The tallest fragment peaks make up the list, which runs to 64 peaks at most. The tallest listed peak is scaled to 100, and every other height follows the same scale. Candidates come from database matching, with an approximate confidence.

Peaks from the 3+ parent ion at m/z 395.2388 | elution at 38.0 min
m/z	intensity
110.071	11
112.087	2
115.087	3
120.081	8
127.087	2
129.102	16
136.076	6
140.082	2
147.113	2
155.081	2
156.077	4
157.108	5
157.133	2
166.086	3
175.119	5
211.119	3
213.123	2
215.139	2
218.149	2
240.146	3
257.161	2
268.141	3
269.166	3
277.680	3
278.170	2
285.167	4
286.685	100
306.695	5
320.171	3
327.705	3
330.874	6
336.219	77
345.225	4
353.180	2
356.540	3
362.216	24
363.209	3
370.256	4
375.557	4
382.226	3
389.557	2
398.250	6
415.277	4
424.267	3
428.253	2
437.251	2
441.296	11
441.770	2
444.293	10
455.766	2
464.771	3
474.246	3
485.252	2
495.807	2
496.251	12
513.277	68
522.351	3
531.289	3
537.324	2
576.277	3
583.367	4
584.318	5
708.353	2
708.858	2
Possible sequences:
#1 RQLDARGLRV | confident, 99%
Mods: none | Chemical formula: C49H90N20O14 | Precursor mass error: +0.0 ppm | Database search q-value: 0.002 | Precursor neutral mass: 1182.695 Da
Assignments:
  112.087 R-NH3 immonium
  257.161 y2-NH3
  268.141 b2-NH3
  285.167 b2
  327.705 y6-NH3^2+
  336.219 y6^2+
  370.256 a3
  398.250 b3
  444.293 y4
  455.766 b8^2+
  496.251 b4-NH3
  513.277 b4
  583.367 y5-NH3
  584.318 b5

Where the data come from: The sample under study is from Homo sapiens. The sample: extract: HLA-I bound peptides (immunoprecipitation). No protease was used to prepare these peptides. Measured on Orbitrap Fusion Lumos (HCD).